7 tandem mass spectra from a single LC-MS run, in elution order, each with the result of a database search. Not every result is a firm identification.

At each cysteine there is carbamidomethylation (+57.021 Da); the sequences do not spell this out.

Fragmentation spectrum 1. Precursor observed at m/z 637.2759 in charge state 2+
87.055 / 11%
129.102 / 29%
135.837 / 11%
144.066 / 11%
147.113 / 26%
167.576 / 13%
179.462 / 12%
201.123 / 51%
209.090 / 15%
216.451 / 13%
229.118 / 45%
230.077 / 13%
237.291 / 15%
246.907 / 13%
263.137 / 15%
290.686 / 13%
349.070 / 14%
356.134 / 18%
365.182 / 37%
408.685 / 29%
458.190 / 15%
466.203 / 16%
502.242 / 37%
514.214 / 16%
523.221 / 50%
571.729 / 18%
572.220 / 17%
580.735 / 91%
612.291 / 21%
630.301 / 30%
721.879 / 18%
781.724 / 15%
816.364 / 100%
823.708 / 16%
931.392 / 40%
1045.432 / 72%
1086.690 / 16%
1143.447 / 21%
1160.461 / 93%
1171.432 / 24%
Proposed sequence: IDNDGEQHW(+31.99)K (prob. 90%)
PTMs: dioxidation on W9
Mass error: +0.1 ppm
Matched intensity: 77%
Identified fragments:
87.055 / 11% [imm. N]
129.102 / 29% [y1-H2O]
135.837 / 11% [?]
144.066 / 11% [?]
147.113 / 26% [y1]
167.576 / 13% [?]
179.462 / 12% [?]
201.123 / 51% [a2]
209.090 / 15% [?]
216.451 / 13% [?]
229.118 / 45% [b2]
230.077 / 13% [internal DN]
237.291 / 15% [?]
246.907 / 13% [?]
263.137 / 15% [?]
290.686 / 13% [?]
349.070 / 14% [?]
356.134 / 18% [internal HW(+31.99)]
365.182 / 37% [y2]
408.685 / 29% [y6^2+]
458.190 / 15% [b4]
466.203 / 16% [y7^2+]
502.242 / 37% [y3]
514.214 / 16% [y8-H2O^2+]
523.221 / 50% [y8^2+]
571.729 / 18% [y9-H2O^2+]
572.220 / 17% [y9-NH3^2+]
580.735 / 91% [y9^2+]
612.291 / 21% [y4-H2O]
630.301 / 30% [y4]
721.879 / 18% [?]
781.724 / 15% [?]
816.364 / 100% [y6]
823.708 / 16% [?]
931.392 / 40% [y7]
1045.432 / 72% [y8]
1086.690 / 16% [?]
1143.447 / 21% [?]
1160.461 / 93% [y9]
1171.432 / 24% [?]

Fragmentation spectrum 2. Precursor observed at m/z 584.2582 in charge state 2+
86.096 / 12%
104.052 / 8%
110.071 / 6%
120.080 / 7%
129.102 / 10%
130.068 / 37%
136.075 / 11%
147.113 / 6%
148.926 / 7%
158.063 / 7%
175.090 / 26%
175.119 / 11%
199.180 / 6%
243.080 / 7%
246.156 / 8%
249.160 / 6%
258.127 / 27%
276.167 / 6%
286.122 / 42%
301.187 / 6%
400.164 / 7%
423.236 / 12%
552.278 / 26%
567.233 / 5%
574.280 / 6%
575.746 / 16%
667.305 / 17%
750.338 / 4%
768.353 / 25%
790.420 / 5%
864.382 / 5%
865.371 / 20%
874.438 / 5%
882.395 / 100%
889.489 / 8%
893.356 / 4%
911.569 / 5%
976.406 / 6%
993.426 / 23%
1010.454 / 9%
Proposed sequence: (+26.02)-MQNTDEFTR (prob. 85%)
PTMs: an acetaldehyde adduct on the N-terminus
Mass error: -0.7 ppm
Matched intensity: 73%
Identified fragments:
86.096 / 12% [?]
104.052 / 8% [imm. M]
110.071 / 6% [?]
120.080 / 7% [imm. F]
129.102 / 10% [?]
130.068 / 37% [a1]
136.075 / 11% [?]
147.113 / 6% [?]
148.926 / 7% [?]
158.063 / 7% [b1]
175.090 / 26% [?]
175.119 / 11% [y1]
199.180 / 6% [?]
243.080 / 7% [?]
246.156 / 8% [?]
249.160 / 6% [?]
258.127 / 27% [a2]
276.167 / 6% [y2]
286.122 / 42% [b2]
301.187 / 6% [?]
400.164 / 7% [b3]
423.236 / 12% [y3]
552.278 / 26% [y4]
567.233 / 5% [?]
574.280 / 6% [?]
575.746 / 16% [parent-NH3^2+]
667.305 / 17% [y5]
750.338 / 4% [y6-H2O]
768.353 / 25% [y6]
790.420 / 5% [?]
864.382 / 5% [y7-H2O]
865.371 / 20% [y7-NH3]
874.438 / 5% [?]
882.395 / 100% [y7]
889.489 / 8% [?]
893.356 / 4% [?]
911.569 / 5% [?]
976.406 / 6% [?]
993.426 / 23% [y8-NH3]
1010.454 / 9% [y8]

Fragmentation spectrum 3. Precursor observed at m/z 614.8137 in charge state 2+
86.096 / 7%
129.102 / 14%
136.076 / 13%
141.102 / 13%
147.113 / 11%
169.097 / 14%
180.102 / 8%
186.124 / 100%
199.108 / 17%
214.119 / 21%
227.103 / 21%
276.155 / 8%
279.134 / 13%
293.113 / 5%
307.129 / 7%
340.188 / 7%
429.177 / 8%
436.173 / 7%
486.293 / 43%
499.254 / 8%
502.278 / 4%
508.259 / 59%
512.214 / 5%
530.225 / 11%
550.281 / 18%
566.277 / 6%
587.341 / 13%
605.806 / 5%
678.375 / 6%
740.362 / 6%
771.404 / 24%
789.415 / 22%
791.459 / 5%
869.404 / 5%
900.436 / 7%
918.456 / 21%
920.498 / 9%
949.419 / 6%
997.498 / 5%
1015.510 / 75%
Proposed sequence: NVPEW(+15.99)TPIEK (prob. 75%)
Identified fragments:
86.096 / 7% [imm. L/I]
129.102 / 14% [y1-H2O]
136.076 / 13% [?]
141.102 / 13% [?]
147.113 / 11% [y1]
169.097 / 14% [?]
180.102 / 8% [?]
186.124 / 100% [a2]
199.108 / 17% [internal TP]
214.119 / 21% [b2]
227.103 / 21% [internal PE]
276.155 / 8% [y2]
279.134 / 13% [?]
293.113 / 5% [?]
307.129 / 7% [?]
340.188 / 7% [internal PIE]
429.177 / 8% [internal PEW(+15.99)]
436.173 / 7% [?]
486.293 / 43% [y4]
499.254 / 8% [y8-H2O^2+]
502.278 / 4% [?]
508.259 / 59% [y8^2+]
512.214 / 5% [?]
530.225 / 11% [internal PEW(+15.99)T]
550.281 / 18% [?]
566.277 / 6% [?]
587.341 / 13% [y5]
605.806 / 5% [parent-H2O^2+]
678.375 / 6% [?]
740.362 / 6% [internal PEW(+15.99)TPI]
771.404 / 24% [y6-H2O]
789.415 / 22% [y6]
791.459 / 5% [?]
869.404 / 5% [?]
900.436 / 7% [?]
918.456 / 21% [y7]
920.498 / 9% [?]
949.419 / 6% [?]
997.498 / 5% [y8-H2O]
1015.510 / 75% [y8]

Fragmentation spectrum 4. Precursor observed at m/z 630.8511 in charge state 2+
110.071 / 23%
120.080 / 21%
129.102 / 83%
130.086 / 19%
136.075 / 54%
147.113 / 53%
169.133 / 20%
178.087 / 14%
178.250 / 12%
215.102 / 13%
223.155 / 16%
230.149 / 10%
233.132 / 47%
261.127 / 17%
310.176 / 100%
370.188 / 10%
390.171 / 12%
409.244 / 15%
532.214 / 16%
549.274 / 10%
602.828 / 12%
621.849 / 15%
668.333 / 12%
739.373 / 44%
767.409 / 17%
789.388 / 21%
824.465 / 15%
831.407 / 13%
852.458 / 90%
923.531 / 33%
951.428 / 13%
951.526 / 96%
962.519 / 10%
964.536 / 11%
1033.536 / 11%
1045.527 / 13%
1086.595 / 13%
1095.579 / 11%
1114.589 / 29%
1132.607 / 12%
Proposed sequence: (+26.02)-NREIEAIVYK (prob. 70%)
Identified fragments:
110.071 / 23% [?]
120.080 / 21% [?]
129.102 / 83% [y1-H2O]
130.086 / 19% [y1-NH3]
136.075 / 54% [imm. Y]
147.113 / 53% [y1]
169.133 / 20% [?]
178.087 / 14% [?]
178.250 / 12% [?]
215.102 / 13% [?]
223.155 / 16% [?]
230.149 / 10% [?]
233.132 / 47% [?]
261.127 / 17% [?]
310.176 / 100% [y2]
370.188 / 10% [b6^2+]
390.171 / 12% [?]
409.244 / 15% [y3]
532.214 / 16% [?]
549.274 / 10% [?]
602.828 / 12% [?]
621.849 / 15% [parent-H2O^2+]
668.333 / 12% [b5]
739.373 / 44% [b6]
767.409 / 17% [?]
789.388 / 21% [?]
824.465 / 15% [a7]
831.407 / 13% [?]
852.458 / 90% [b7]
923.531 / 33% [a8]
951.428 / 13% [?]
951.526 / 96% [b8]
962.519 / 10% [?]
964.536 / 11% [y8]
1033.536 / 11% [?]
1045.527 / 13% [?]
1086.595 / 13% [a9]
1095.579 / 11% [?]
1114.589 / 29% [b9]
1132.607 / 12% [?]

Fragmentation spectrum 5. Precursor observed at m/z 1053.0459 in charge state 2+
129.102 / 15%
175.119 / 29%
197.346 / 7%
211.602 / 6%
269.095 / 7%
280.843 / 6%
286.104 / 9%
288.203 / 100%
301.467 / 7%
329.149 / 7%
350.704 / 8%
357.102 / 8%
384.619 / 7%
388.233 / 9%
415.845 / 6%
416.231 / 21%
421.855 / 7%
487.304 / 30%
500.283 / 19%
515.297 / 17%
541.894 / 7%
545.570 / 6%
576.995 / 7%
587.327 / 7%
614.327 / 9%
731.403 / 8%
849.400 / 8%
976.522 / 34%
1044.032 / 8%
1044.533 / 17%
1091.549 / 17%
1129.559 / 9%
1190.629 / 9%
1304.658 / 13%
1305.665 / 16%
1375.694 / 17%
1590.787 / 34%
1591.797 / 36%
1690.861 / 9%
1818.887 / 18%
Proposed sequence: (+26.02)-KGGFVSQANVDSFKNPDIR (prob. 35%)
Identified fragments:
129.102 / 15% [?]
175.119 / 29% [y1]
197.346 / 7% [?]
211.602 / 6% [?]
269.095 / 7% [?]
280.843 / 6% [?]
286.104 / 9% [?]
288.203 / 100% [y2]
301.467 / 7% [?]
329.149 / 7% [?]
350.704 / 8% [?]
357.102 / 8% [?]
384.619 / 7% [?]
388.233 / 9% [a4]
415.845 / 6% [?]
416.231 / 21% [b4]
421.855 / 7% [?]
487.304 / 30% [a5]
500.283 / 19% [y4]
515.297 / 17% [b5]
541.894 / 7% [?]
545.570 / 6% [?]
576.995 / 7% [?]
587.327 / 7% [?]
614.327 / 9% [y5]
731.403 / 8% [?]
849.400 / 8% [?]
976.522 / 34% [y8]
1044.032 / 8% [parent-H2O^2+]
1044.533 / 17% [parent-NH3^2+]
1091.549 / 17% [y9]
1129.559 / 9% [b11]
1190.629 / 9% [?]
1304.658 / 13% [y11]
1305.665 / 16% [y11 13C]
1375.694 / 17% [y12]
1590.787 / 34% [y14]
1591.797 / 36% [y14 13C]
1690.861 / 9% [?]
1818.887 / 18% [?]

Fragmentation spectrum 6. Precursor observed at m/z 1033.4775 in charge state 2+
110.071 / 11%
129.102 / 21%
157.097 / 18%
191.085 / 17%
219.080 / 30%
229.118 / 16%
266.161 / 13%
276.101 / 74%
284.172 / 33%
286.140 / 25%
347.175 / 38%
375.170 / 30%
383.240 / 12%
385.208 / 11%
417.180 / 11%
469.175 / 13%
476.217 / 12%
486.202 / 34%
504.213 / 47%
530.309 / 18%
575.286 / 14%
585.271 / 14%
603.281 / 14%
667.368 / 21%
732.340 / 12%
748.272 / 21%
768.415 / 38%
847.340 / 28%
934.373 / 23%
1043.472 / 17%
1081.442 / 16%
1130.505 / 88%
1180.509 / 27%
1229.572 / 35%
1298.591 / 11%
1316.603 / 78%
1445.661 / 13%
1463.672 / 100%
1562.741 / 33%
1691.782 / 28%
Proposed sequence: not identified

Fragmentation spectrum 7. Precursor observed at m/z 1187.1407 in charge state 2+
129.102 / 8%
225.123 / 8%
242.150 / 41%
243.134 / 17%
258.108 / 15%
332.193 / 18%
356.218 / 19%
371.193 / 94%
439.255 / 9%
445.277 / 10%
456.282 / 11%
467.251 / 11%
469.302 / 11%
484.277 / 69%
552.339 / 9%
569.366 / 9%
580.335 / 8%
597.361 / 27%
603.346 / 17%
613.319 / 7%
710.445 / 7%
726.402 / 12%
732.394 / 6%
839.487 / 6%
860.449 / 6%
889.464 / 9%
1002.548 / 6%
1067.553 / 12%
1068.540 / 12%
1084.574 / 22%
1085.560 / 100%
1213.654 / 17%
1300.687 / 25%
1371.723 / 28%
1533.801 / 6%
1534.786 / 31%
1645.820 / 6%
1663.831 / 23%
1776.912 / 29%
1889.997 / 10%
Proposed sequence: IQELILEYASKPQQQ(+0.98)GTLGQK (prob. 90%); else IQELILEYASKPQQ(+0.98)QGTLGQK (prob. 5%)
PTMs: deamidation on Q15
Mass error: +3.4 ppm
Matched intensity: 91%
Identified fragments (top candidate):
129.102 / 8% [y1-H2O]
225.123 / 8% [b2-NH3]
242.150 / 41% [b2]
243.134 / 17% [internal EL]
258.108 / 15% [internal QE]
332.193 / 18% [y3]
356.218 / 19% [internal ELI]
371.193 / 94% [b3]
439.255 / 9% [?]
445.277 / 10% [y4]
456.282 / 11% [a4]
467.251 / 11% [b4-NH3]
469.302 / 11% [internal ELIL]
484.277 / 69% [b4]
552.339 / 9% [?]
569.366 / 9% [a5]
580.335 / 8% [b5-NH3]
597.361 / 27% [b5]
603.346 / 17% [y6]
613.319 / 7% [?]
710.445 / 7% [b6]
726.402 / 12% [?]
732.394 / 6% [y7]
839.487 / 6% [b7]
860.449 / 6% [y8]
889.464 / 9% [?]
1002.548 / 6% [b8]
1067.553 / 12% [y10-H2O]
1068.540 / 12% [y10-NH3]
1084.574 / 22% [?]
1085.560 / 100% [y10]
1213.654 / 17% [y11]
1300.687 / 25% [y12]
1371.723 / 28% [y13]
1533.801 / 6% [?]
1534.786 / 31% [y14]
1645.820 / 6% [y15-H2O]
1663.831 / 23% [y15]
1776.912 / 29% [y16]
1889.997 / 10% [y17]

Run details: Derived from Prevotella intermedia ATCC 25611 = DSM 20706. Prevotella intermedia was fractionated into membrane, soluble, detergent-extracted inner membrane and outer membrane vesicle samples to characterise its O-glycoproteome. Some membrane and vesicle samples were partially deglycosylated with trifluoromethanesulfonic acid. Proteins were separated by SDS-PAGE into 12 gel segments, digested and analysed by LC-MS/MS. Recorded for this sample: strain: ATCC 25611. Peptides were generated by digestion with trypsin. The instrument in this experiment was Orbitrap Fusion Lumos.